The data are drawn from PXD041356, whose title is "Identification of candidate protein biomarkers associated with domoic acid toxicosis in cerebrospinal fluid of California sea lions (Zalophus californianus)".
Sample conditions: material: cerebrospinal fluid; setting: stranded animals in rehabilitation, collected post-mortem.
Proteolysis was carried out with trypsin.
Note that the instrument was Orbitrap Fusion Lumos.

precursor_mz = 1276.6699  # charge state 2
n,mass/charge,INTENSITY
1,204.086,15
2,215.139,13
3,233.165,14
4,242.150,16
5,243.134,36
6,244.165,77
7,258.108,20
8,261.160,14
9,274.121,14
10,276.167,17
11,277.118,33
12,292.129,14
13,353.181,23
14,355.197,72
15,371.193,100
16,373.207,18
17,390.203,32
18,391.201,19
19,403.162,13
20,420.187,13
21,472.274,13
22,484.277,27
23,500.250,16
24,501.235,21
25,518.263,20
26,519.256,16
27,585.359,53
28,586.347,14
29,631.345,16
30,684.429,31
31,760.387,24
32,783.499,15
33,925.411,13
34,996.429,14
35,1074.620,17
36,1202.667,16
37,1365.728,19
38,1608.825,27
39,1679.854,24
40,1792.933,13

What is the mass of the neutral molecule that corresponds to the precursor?
Using (m/z − 1.00728) × 2, the mass is 2551.325 Da.

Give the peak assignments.
244.165: y2; 373.207: y3; 472.274: y4; 585.359: y5; 684.429: y6; 783.499: y7; 1074.620: y9; 1202.667: y10; 1365.728: y11; 1608.825: y13; 1679.854: y14; 1792.933: y15; 243.134: b2; 371.193: b3; 484.277: b4; 631.345: b5; 760.387: b6; 355.197: y3-H2O; 353.181: b3-H2O; 215.139: a2; 233.165: int(LF-CO); 242.150: int(QL); 258.108: int(EQ); 261.160: int(LF); 277.118: int(FE); 292.129: int(QY); 390.203: int(LFE); 420.187: int(QYQ); 518.263: int(EQLF); 519.256: int(QYQV)

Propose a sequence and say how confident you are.
LEQLFELADQYQYQVVLVEPK
Assignment confidence: 0.99

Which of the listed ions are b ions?
b2, b3, b4, b5 and b6.

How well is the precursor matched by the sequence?
With a calculated m/z of 1276.6678, the error comes to +1.7 ppm.